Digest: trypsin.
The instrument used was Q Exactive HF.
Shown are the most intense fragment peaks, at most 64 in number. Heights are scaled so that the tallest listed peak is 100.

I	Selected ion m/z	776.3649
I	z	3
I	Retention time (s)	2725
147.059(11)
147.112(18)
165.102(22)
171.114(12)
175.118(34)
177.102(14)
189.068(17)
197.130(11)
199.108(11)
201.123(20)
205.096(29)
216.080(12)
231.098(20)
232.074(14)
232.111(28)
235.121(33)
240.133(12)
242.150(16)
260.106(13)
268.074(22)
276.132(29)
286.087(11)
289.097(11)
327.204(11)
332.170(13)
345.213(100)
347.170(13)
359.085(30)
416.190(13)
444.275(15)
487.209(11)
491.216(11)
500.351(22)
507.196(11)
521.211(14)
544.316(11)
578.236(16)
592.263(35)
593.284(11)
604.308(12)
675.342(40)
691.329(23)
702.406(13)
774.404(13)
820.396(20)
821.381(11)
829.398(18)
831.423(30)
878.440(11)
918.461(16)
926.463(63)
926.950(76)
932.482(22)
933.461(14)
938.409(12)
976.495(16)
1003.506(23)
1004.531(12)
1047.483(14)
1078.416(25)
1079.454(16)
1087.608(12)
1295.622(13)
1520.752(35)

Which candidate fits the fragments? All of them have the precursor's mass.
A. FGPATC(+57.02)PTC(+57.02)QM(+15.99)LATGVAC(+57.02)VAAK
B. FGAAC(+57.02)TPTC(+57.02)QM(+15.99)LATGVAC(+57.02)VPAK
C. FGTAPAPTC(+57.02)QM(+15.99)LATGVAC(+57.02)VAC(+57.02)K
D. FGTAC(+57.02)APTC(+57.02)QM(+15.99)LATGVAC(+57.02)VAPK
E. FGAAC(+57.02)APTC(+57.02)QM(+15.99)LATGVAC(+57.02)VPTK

E. Counting the matched b and y ions gives 3 for A, 5 for B, 2 for C, 2 for D and 13 for E.

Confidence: 0.90
Peak labels: {"147.112": "y_1", "345.213": "y_3", "444.275": "y_4", "604.308": "y_5", "675.342": "y_6", "774.404": "y_7", "831.423": "y_8", "932.482": "y_9", "1003.506": "y_10", "205.096": "b_2", "276.132": "b_3", "347.170": "b_4", "507.196": "b_5", "578.236": "b_6", "327.204": "y_3-H2O", "177.102": "a_2"}